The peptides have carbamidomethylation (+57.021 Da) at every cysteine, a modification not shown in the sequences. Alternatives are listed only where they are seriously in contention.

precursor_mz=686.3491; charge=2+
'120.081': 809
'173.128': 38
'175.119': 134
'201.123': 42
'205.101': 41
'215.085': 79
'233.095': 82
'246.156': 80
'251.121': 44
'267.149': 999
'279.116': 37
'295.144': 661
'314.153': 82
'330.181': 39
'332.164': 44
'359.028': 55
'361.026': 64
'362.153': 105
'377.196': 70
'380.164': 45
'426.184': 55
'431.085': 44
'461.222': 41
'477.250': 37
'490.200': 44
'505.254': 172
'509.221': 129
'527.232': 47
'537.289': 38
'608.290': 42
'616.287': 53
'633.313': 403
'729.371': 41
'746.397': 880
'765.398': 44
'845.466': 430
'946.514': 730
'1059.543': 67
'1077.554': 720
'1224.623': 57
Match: FFMTVLQQMAR (99%)
Bond coverage: 10 of 10
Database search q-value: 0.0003
Organism: Phaffia rhodozyma
Neutral mass: 1370.684 Da
Residues the ladder does not order: none
Peaks accounted for: y1 = 175.119; y2 = 246.156; y3 = 377.196; y4 = 505.254; y5 = 633.313; y6 = 746.397; y7 = 845.466; y8 = 946.514; y9 = 1077.554; y10 = 1224.623; b2 = 295.144; b3 = 426.184; b4 = 527.232; y5-NH3 = 616.287; y6-NH3 = 729.371; y9-H2O = 1059.543; b4-H2O = 509.221; b5-H2O = 608.290; a2 = 267.149; internal-TV-CO = 173.128; internal-TV = 201.123; internal-MT-CO = 205.101; internal-MT-H2O = 215.085; internal-MT = 233.095; internal-FM-CO = 251.121; internal-FM = 279.116; internal-MTV-H2O = 314.153; internal-MTV = 332.164; internal-FMT-H2O = 362.153; internal-FMT = 380.164; imm F = 120.081

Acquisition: The sample material stems from Phaffia rhodozyma. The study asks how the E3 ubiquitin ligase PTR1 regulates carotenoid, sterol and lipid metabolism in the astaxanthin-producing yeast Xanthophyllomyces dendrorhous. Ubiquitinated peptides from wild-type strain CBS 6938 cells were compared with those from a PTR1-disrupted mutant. Conditions of this sample: strain: CBS 6938; material: cells; time: 12 h culture; extract: K-ε-GG ubiquitin remnant peptide enrichment. Digestion enzyme: trypsin. Spectra were acquired by HCD fragmentation; the instrument was Q Exactive HF-X.